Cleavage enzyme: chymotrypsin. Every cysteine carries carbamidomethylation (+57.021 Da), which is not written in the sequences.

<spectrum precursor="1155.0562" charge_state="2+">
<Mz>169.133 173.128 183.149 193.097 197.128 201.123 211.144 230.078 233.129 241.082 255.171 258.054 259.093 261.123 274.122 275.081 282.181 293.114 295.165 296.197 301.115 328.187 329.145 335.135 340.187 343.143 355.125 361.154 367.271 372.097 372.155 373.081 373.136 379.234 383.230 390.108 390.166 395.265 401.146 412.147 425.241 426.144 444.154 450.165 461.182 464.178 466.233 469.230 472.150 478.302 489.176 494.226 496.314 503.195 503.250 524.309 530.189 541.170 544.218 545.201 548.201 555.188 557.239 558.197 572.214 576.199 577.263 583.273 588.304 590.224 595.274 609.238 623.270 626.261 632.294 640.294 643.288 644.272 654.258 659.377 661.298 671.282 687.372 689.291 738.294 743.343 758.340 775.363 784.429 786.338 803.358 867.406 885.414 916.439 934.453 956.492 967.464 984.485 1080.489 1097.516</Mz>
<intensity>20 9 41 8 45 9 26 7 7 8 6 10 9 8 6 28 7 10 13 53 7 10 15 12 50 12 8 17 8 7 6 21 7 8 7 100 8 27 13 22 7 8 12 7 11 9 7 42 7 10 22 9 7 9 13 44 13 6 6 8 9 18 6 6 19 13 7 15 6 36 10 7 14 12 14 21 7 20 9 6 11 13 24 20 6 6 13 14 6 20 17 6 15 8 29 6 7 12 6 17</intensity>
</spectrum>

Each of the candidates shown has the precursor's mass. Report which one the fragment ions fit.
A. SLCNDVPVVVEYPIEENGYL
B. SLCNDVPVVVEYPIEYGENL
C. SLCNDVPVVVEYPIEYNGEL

A (SLCNDVPVVVEYPIEENGYL). Compare the matched b and y ions: 12 for A, 10 for B and 10 for C.

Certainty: 0.99
Marked peaks: 590.22 [b5], 934.45 [y8], 689.29 [b6], 786.34 [b7], 572.21 [b5-H2O], 1097.52 [y9], 361.15 [b3], 885.41 [b8], 295.17 [y2], 671.28 [b6-H2O], 984.49 [b9], 343.14 [b3-H2O], 661.30 [a6], 595.27 [y5], 173.13 [a2], 201.12 [b2], 916.44 [y8-H2O], 577.26 [y5-H2O], 466.23 [y4], 967.46 [b9-NH3], 1080.49 [y9-NH3], 956.49 [a9], 867.41 [b8-H2O]